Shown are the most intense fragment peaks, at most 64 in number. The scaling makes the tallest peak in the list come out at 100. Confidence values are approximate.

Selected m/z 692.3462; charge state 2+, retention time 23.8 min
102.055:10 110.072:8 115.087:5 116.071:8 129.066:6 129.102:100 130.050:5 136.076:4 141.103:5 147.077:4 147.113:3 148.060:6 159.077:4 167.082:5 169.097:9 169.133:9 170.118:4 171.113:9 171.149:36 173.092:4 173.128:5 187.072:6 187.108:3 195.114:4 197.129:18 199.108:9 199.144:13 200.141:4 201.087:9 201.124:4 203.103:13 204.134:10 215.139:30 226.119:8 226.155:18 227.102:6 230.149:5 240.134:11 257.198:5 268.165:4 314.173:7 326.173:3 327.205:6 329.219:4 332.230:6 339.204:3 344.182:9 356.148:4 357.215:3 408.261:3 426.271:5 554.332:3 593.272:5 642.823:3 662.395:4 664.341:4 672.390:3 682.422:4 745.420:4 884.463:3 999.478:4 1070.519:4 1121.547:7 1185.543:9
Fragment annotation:
| m/z | ion |
|---|---|
| 147.113 | y1+ |
| 204.134 | y2+ |
| 332.230 | y3+ |
| 884.463 | y7+ |
| 999.478 | y8+ |
| 1070.519 | y9+ |
| 1185.543 | y10+ |
| 593.272 | y10++ |
| 642.823 | y11++ |
| 199.144 | b2+ |
| 314.173 | b3+ |
| 129.102 | y1-H2O+ |
| 187.108 | y2-NH3+ |
| 1121.547 | y10-CH4SO+ |
| 171.149 | a2+ |
| 102.055 | E immonium |
| 136.076 | Y immonium |
Possible peptides:
1) VVDADEM[Oxidation]YLKGK (prob. 99%)
Chemical formula: C60H98N14O21S | Theoretical neutral mass: 1382.6752 Da | Error: +1.9 ppm | Intensity explained: 42% | Cleavages seen: 8 of 11 | Measured neutral mass: 1382.678 Da | Residues the ladder does not order: E6-L9

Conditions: The analysed material came from Siniperca chuatsi. Experimental condition: material: fermented fish (Chouguiyu); treatment: spontaneous fermentation; time: 8 days fermentation; extract: peptide extract (0.01 M HCl, ethanol deproteinised). Keep in mind that nobody digested this sample with a protease before measuring it. Mass spectrometer: Q Exactive HF. Fragmentation method: HCD.